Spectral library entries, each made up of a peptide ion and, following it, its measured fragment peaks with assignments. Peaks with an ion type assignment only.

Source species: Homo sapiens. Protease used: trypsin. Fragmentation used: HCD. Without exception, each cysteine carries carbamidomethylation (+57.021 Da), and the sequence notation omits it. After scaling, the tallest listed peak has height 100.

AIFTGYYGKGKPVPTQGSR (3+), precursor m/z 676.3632
120.081 42 F immonium
136.076 22 Y immonium
157.133 81 a2
169.134 8 int(PV-CO)
175.119 22 y1
185.128 29 b2
186.123 14 int(GK)
197.129 6 int(PV)
221.128 12 int(FT-CO)
249.122 11 int(FT)
314.219 8 int(KGK)
322.140 9 int(TGY)
323.170 6 y6++
332.197 6 b3
349.186 10 int(YGK)
371.241 8 int(GKGK)
384.156 6 int(GYY)
469.209 6 int(FTGY)
548.279 9 y5
577.836 7 y11++
606.346 8 y12++
628.306 7 y6-NH3
645.331 82 y6
687.877 13 y13++
769.410 9 y14++
797.920 39 y15++
839.439 7 y16-H2O++
841.451 100 y8
848.444 44 y16++
912.976 8 y17-H2O++
921.977 54 y17++
969.551 9 y9
1026.569 35 y10
1211.679 13 y12
1374.751 7 y13
ID confidence: very strong, 99%

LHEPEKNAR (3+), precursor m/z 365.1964
110.071 34 H immonium
158.092 9 y1-NH3
175.119 30 y1
186.087 4 int(NA)
199.107 6 int(EP-CO)
209.092 10 int(EP-H2O)
223.155 17 a2
227.102 7 int(EP)
229.129 5 y2-NH3
236.137 4 y4-NH3++
239.114 47 int(HE-CO)
244.650 6 y4++
246.156 35 y2
249.098 22 int(HE-H2O)
251.150 53 b2
267.108 69 int(HE)
300.166 6 y5-H2O++
327.501 41 y8+++
343.172 16 y3-NH3
355.197 4 int(PEK)
357.697 23 y6++
360.198 100 y3
362.182 4 b3-H2O
380.192 39 b3
413.213 34 y7-H2O++
471.266 7 y4-NH3
477.245 4 b4
488.293 43 y4
490.748 17 y8++
493.203 9 int(HEPE)
599.324 4 y5-H2O
600.310 3 y5-NH3
606.286 3 b5
617.335 21 y5
697.364 4 y6-NH3
714.388 85 y6
843.430 13 y7
ID confidence: very strong, 99%